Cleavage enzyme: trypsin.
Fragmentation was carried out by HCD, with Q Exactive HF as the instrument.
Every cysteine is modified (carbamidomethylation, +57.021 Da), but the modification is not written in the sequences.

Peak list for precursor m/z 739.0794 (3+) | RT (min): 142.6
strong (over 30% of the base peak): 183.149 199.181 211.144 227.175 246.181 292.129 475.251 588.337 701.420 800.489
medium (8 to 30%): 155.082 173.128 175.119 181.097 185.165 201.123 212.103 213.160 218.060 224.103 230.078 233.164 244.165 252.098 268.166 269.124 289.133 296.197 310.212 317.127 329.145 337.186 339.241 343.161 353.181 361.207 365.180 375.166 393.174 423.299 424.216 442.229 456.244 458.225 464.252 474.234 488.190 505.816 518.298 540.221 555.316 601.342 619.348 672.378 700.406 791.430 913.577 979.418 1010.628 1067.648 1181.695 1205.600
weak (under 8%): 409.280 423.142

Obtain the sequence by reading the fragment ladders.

Taking the precursor at m/z 739.0794 with its charge of 3+, we get a neutral mass of 2214.216 Da.

y series | from C-terminus | start H2O + H+ (19.018):
y2 246.181: +227.163 = perhaps K + V (order unknown)
y3 361.207: +115.026 = D
y4 475.251: +114.044 = N
y5 588.337: +113.086 = L/I
y6 701.420: +113.083 = L/I
y7 800.489: +99.069 = V
y8 913.577: +113.088 = L/I
y9 1010.628: +97.051 = P
y10 1067.648: +57.020 = G
y11 1181.695: +114.047 = N
From the final y ion to the whole peptide (MH+): 1033.53 = a gap, not read here

b series read N-terminus first; origin at a proton (1.007):
b2 227.175: +226.168 = perhaps L/I + L/I
b4 518.298: +291.123 = perhaps Q + Y (order unknown)
b5 619.348: +101.050 = T
b? 1205.600: +586.252 = a gap, not read here

Between the cleavages of b 619.348 and y 1181.695, by the precursor mass: 415.19 = a gap, not read here

What the steps support is <gap 226.168><gap 291.123>T<gap 415.19>NGPLVLLND<gap 227.163>; they leave the rest open. L stands for leucine or isoleucine, which have the same mass.

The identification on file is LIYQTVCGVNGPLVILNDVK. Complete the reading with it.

LI weighs 226.168, for the gap of 226.168.
YQ weighs 291.122, for the gap of 291.123.
VC(+57.02)GV weighs 415.189, for the gap of 415.19.
VK weighs 227.163, for the gap of 227.163.
Whole peptide: calculated 2214.208 Da, measured 2214.216.

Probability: 0.99
Fragment matches: 701.42 y6, 199.18 a2, 588.34 y5, 800.49 y7, 227.18 b2, 246.18 y2, 475.25 y4, 292.13 int(YQ), 183.15 int(PL-CO), 211.14 int(PL), 343.16 int(LND), 1010.63 y9, 317.13 int(VCG), 310.21 int(PLV), 456.24 int(ILND), 913.58 y8, 1067.65 y10, 1181.70 y11, 155.08 int(GP), 218.06 int(CG), 201.12 int(TV), 213.16 int(LV), 442.23 int(LNDV), 268.17 int(GPL), 619.35 b5, 361.21 y3, 173.13 int(TV-CO), 700.41 b6-H2O, 230.08 int(ND), 185.17 int(LV-CO), 329.15 int(NDV), 505.82 y9^2+, 1205.60 b11, 458.23 y4-NH3, 423.30 int(PLVI), 269.12 int(NGP), 518.30 b4